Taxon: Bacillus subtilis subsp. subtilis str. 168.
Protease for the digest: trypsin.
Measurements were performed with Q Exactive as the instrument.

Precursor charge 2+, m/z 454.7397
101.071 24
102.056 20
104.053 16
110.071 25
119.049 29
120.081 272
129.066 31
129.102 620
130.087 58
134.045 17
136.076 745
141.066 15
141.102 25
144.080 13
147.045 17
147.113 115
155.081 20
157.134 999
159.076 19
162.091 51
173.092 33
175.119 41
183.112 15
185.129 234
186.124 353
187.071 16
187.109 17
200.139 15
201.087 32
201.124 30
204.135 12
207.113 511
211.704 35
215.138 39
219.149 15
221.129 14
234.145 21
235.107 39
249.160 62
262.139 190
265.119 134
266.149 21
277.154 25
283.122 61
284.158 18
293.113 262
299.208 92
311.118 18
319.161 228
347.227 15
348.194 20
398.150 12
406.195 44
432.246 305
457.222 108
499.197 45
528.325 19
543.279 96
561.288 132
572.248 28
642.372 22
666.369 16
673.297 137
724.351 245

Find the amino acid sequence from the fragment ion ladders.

The neutral mass of the precursor (m/z 454.7397, 2+) is 907.465 Da.

y series, C-terminal end first, starting from the mass of water plus a proton (19.018):
y1 134.045: +115.027 = D
y2 262.139: +128.094 = K
y3 319.161: +57.022 = G
y4 432.246: +113.085 = L/I
y5 561.288: +129.042 = E
y6 724.351: +163.063 = Y
What remains between the final y ion and the whole peptide (MH+)? 184.12 = perhaps A + L/I (order unknown)

b ions, from the N-terminus, starting at a proton (1.007):
b2 185.129: +184.122 = perhaps A + L/I (order unknown)
b3 348.194: +163.065 = Y

Reading, N- to C-terminus: <184.122>YELGKD (unresolved stretches are given as masses). Leu and Ile weigh the same, so both are written L.

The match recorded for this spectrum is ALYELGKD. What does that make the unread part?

AL weighs 184.121, for the gap of 184.122.
Its calculated mass is 907.465 Da, and the precursor gives 907.465.

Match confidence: 0.99
What each peak is: 102.06 is E immonium, 134.05 is y1, 136.08 is Y immonium, 157.13 is a2, 185.13 is b2, 186.12 is int. GK, 249.16 is int. LY-CO, 262.14 is y2, 265.12 is int. YE-CO, 277.15 is int. LY, 293.11 is int. YE, 299.21 is int. LGK, 319.16 is y3, 348.19 is b3, 406.20 is int. LYE, 432.25 is y4, 543.28 is y5-H2O, 561.29 is y5, 724.35 is y6